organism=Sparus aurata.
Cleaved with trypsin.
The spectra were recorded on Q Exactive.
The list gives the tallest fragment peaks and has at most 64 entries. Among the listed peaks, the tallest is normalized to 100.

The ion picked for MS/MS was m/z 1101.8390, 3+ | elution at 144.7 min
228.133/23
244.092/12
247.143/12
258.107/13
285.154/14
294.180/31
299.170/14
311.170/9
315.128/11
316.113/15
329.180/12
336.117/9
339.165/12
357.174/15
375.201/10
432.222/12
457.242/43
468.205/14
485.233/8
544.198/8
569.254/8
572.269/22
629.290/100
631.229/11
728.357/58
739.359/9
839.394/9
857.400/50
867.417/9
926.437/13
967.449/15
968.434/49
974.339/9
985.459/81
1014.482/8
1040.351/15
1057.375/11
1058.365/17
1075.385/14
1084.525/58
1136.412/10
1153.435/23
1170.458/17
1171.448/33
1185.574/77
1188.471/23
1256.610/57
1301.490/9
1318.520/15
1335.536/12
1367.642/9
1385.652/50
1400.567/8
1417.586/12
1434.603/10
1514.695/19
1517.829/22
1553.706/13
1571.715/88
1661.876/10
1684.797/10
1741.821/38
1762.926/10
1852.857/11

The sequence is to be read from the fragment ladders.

Precursor m/z 1101.8390, charge 3+, neutral mass 3302.495 Da.

Beginning at water plus a proton (19.018), read the y ions from the C-terminus:
y2 294.180: +275.162 = a gap consistent with F + K
y3 457.242: +163.062 = Y
y4 572.269: +115.027 = D
y5 629.290: +57.021 = G
y6 728.357: +99.067 = V
y7 857.400: +129.043 = E
y8 985.459: +128.059 = Q
y9 1084.525: +99.066 = V
y10 1185.574: +101.049 = T
y11 1256.610: +71.036 = A
y12 1385.652: +129.042 = E
y13 1514.695: +129.043 = E
y14 1571.715: +57.020 = G
y15 1684.797: +113.082 = L/I
y16 1741.821: +57.024 = G
What is left from the last y ion to MH+: 1561.68 = residues not identified by this step

The b ladder begins at 1.007 (a proton) and is read from the N-terminus:
b? 315.128: +314.121 = a gap consistent with Q + W
b? 544.198: +229.070 = a gap consistent with D + N
b? 631.229: +87.031 = S
b? 974.339: +343.110 = residues not identified by this step
b? 1075.385: +101.046 = T
b? 1188.471: +113.086 = L/I
b? 1335.536: +147.065 = F
b? 1434.603: +99.067 = V

Across the two ladders, b 1434.603 to the complement of y 1741.821: 128.09 = Q

Together the steps give [gap 314.121][gap 229.070]S[gap 343.110]TLFVQGLGEEATVQEVGDY[gap 275.162], with each open stretch written as its mass. Each L may be isoleucine.

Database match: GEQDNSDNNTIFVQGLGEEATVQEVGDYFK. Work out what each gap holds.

- GEQ: calculated 314.123, observed 314.121
- DN: calculated 229.070, observed 229.070
- DNN: calculated 343.113, observed 343.110
- FK: calculated 275.163, observed 275.162
Calculated mass 3302.485 Da; observed 3302.495 Da.

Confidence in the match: 0.99
Fragment annotation:
294.180 y2+
457.242 y3+
572.269 y4+
629.290 y5+
728.357 y6+
857.400 y7+
985.459 y8+
1084.525 y9+
1185.574 y10+
1256.610 y11+
1385.652 y12+
1514.695 y13+
1571.715 y14+
1684.797 y15+
1741.821 y16+
315.128 b3+
544.198 b5+
631.229 b6+
974.339 b9+
1075.385 b10+
1188.471 b11+
1335.536 b12+
1434.603 b13+
839.394 y7-H2O+
967.449 y8-H2O+
968.434 y8-NH3+
1367.642 y12-H2O+
1553.706 y14-H2O+
1852.857 y17-NH3+
926.437 y17-H2O++
1057.375 b10-H2O+
1058.365 b10-NH3+
1170.458 b11-H2O+
1171.448 b11-NH3+
1318.520 b12-NH3+
1417.586 b13-NH3+
228.133 internal VQ
244.092 internal QD
247.143 internal FV
258.107 internal EQ
285.154 internal VQG
299.170 internal QGL
311.170 internal NTI-H2O
316.113 internal GEE
329.180 internal NTI
336.117 internal GDY
339.165 internal VQE-H2O
357.174 internal VQE
375.201 internal FVQ
432.222 internal FVQG